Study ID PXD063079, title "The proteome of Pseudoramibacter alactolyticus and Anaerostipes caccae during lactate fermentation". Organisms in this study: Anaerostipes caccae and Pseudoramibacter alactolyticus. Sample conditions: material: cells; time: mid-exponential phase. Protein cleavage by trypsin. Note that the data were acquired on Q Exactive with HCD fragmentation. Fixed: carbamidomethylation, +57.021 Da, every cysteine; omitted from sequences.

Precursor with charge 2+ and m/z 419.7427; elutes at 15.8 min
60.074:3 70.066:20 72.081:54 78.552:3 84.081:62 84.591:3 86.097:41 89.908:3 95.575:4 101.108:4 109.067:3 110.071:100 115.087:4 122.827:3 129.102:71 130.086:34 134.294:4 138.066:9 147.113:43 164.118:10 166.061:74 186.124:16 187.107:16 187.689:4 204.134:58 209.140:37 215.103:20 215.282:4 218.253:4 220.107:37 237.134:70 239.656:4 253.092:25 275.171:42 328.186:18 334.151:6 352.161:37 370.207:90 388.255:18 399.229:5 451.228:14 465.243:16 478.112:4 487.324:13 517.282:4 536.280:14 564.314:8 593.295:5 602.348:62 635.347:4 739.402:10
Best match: VHDVLAGK
Probability correct: 99%
Also possible: n/a
Chemical formula: C37H63N11O11; Calculated monoisotopic mass: 837.4709 Da; Share of listed intensity explained: 81%; Bond coverage: 7 of 7; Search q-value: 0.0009; Species: Pseudoramibacter alactolyticus; Measured neutral mass: 837.471 Da; Stretches of unproven order: none
Peaks accounted for: 72.08 Imm-V; 84.08 Imm-K-NH3; 86.10 Imm-L/I; 101.11 Imm-K; 110.07 Imm-H; 129.10 y1-H2O; 130.09 y1-NH3; 147.11 y1; 186.12 y2-H2O; 187.11 y2-NH3; 204.13 y2; 209.14 a2; 215.10 int(DV); 237.13 b2; 253.09 int(HD); 275.17 y3; 328.19 int(DVL); 334.15 b3-H2O; 352.16 b3; 370.21 y7(2+); 388.26 y4; 451.23 b4; 465.24 int(HDVL); 487.32 y5; 564.31 b5; 602.35 y6; 635.35 b6; 739.40 y7